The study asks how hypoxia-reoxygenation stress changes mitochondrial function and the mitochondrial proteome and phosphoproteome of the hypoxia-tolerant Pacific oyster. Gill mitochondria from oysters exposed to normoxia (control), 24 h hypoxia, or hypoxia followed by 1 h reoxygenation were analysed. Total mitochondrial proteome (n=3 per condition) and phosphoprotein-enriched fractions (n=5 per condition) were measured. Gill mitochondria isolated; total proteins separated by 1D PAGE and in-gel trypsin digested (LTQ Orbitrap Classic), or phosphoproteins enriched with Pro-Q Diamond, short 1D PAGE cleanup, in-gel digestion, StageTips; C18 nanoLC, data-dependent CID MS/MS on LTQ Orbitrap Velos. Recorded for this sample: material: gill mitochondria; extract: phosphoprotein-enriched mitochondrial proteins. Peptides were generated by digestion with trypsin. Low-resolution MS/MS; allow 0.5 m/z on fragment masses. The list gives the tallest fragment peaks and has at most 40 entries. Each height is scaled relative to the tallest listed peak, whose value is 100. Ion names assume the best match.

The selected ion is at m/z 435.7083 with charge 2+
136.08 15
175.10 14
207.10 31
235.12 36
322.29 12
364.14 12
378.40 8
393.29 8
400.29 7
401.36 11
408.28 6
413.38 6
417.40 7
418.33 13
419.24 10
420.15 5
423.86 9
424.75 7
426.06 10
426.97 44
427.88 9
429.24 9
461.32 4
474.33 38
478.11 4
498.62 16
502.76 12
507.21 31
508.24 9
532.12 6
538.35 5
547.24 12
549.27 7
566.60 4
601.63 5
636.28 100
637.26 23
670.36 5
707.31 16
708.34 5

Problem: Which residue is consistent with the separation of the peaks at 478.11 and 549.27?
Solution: A residue mass of 71.04, that of alanine (A), matches the observed gap of 71.16.

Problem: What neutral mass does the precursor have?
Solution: With 1.00728 as the proton mass, (m/z − 1.00728) × 2 = 869.402 Da.

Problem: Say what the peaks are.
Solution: 636.28 = y5 | 426.97 = prec-H2O(2+) | 235.12 = b2 | 507.21 = y4 | 207.10 = a2 | 637.26 = y5+i | 707.31 = y6 | 175.10 = y1 | 322.29 = y2 | 364.14 = b3 | 508.24 = y4+i | 393.29 = y3 | 549.27 = b5 | 532.12 = b5-NH3 | 708.34 = y6+i | 478.11 = b4

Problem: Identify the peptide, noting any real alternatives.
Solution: YAENAFR
How sure: firm

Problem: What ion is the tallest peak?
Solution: m/z 636.28 is labelled y5, which refers to the last 5 residues (ENAFR), charge 1+.

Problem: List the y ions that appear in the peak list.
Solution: y1, y2, y3, y4, y5 and y6.

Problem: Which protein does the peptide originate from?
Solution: UspA domain-containing protein (A0A8W8M4A3), residues 13 to 19.

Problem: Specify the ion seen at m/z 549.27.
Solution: Ion: b5. m/z: 549.27. Corresponds to the first 5 residues (YAENA), charge 1+.